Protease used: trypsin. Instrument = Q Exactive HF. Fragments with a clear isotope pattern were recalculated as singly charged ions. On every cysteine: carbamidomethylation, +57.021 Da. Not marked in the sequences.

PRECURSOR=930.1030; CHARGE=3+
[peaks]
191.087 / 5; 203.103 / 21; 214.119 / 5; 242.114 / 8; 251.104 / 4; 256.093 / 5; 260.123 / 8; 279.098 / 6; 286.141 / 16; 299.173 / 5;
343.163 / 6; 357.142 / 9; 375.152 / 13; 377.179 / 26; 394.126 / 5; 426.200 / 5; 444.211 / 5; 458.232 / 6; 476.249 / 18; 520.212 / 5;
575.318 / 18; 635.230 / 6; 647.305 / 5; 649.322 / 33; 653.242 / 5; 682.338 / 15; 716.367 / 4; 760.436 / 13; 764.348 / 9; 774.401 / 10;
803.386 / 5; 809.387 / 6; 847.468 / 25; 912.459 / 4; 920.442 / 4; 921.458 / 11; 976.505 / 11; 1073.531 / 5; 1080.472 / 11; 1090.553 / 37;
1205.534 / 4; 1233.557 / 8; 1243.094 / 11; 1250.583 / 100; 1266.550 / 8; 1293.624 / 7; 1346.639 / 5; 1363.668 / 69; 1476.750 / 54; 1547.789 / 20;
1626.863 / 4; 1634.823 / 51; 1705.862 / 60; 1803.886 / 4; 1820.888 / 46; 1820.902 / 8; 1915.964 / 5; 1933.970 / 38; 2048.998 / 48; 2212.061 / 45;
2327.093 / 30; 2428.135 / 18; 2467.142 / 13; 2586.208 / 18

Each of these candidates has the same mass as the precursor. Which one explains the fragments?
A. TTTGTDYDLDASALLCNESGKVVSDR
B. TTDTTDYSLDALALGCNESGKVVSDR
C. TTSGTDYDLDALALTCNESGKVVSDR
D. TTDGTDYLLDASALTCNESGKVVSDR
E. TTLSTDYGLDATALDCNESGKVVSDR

Pick A, TTTGTDYDLDASALLCNESGKVVSDR. b and y ions matched to peaks: 24 for A, 11 for B, 11 for C, 12 for D and 11 for E.

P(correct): 99%
Fragment annotation: 377.179 = y(3), 476.249 = y(4), 575.318 = y(5), 760.436 = y(7), 847.468 = y(8), 976.505 = y(9), 1090.553 = y(10), 1250.583 = y(11), 1363.668 = y(12), 682.338 = y(12) 2+, 1476.750 = y(13), 1547.789 = y(14), 774.401 = y(14) 2+, 1634.823 = y(15), 1705.862 = y(16), 1820.888 = y(17), 1933.970 = y(18), 2048.998 = y(19), 2212.061 = y(20), 2327.093 = y(21), 2428.135 = y(22), 1243.094 = y(23) 2+, 2586.208 = y(24), 203.103 = b(2), 1073.531 = y(10)-NH3, 1233.557 = y(11)-NH3, 1346.639 = y(12)-NH3, 1915.964 = y(18)-H2O, 2467.142 = y(23)-H2O, 286.141 = b(3)-H2O, 343.163 = b(4)-H2O, 444.211 = b(5)-H2O, 242.114 = internal TTG-H2O, 251.104 = internal DY-CO, 260.123 = internal TTG, 279.098 = internal DY, 375.152 = internal TGTD, 394.126 = internal DYD